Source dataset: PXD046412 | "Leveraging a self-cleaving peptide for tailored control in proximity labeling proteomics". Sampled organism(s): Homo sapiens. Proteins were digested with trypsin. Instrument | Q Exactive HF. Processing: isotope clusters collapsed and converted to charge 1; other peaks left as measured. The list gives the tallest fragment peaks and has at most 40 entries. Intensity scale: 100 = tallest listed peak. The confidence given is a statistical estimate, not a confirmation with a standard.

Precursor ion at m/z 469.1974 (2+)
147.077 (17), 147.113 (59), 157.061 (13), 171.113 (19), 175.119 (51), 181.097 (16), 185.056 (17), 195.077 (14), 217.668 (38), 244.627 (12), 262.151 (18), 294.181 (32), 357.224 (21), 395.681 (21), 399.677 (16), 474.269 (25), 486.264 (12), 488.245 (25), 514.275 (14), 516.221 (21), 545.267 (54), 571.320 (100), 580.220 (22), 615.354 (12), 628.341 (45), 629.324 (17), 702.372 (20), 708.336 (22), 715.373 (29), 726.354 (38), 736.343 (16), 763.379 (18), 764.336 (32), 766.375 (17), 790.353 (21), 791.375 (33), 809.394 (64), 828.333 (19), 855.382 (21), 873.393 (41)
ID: M(ox)PDM(ox)HFK - 90%
Modified residues: oxidation on M1 and oxidation on M4
Molecular formula: C40H60N10O12S2
Calculated mass: 936.3834 Da
Mass error: -3.3 ppm
Bonds covered: 3 of 6
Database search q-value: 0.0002
Source protein: Neuroblast differentiation-associated protein AHNAK (AHNAK, Q09666)
Protein's organism: Homo sapiens
Interpreted peaks: 147.11 y1, 181.10 b2-CH4SO, 294.18 y2, 395.68 y6^2, 514.28 y4-CH4SO, 580.22 b5-CH4SO, 726.35 y6-CH4SO, 790.35 y6